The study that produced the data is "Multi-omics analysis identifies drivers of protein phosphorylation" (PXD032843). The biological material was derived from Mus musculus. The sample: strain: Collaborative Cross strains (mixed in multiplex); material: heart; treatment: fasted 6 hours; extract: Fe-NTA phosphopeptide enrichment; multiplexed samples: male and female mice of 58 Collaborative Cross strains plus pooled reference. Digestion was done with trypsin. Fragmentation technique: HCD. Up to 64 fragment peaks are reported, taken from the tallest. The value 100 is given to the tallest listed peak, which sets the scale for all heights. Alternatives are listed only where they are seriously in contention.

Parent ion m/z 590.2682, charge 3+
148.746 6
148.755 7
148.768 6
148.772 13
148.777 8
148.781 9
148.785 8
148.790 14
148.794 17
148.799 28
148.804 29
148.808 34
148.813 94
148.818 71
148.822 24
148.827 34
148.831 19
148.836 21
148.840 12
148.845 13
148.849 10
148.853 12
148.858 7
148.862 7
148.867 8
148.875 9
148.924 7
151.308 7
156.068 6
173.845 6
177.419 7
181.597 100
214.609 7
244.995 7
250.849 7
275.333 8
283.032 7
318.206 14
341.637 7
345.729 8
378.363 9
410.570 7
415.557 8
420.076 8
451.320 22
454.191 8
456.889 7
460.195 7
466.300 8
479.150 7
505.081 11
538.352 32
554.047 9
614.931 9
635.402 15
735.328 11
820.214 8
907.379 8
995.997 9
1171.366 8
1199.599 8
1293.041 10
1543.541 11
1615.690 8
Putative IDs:
1. [+304.2071]-DMS[+79.9663]DDGEPSK[+304.2071], probability 90%
Modified residues: a TMTpro tag on the N-terminus, phosphorylation on S3 and a TMTpro tag on K10
Error: -3.1 ppm
Intensity explained: 11%
Source protein: Actin filament-associated protein 1-like 1 (Afap1l1, Q8BZI0)
Neutral mass: 1767.783 Da
Peak identities: y3²⁺ at 318.206 | y1 at 451.320 | y2 at 538.352 | y3 at 635.402 | b4-H3PO4 at 735.328 | b6-H3PO4 at 907.379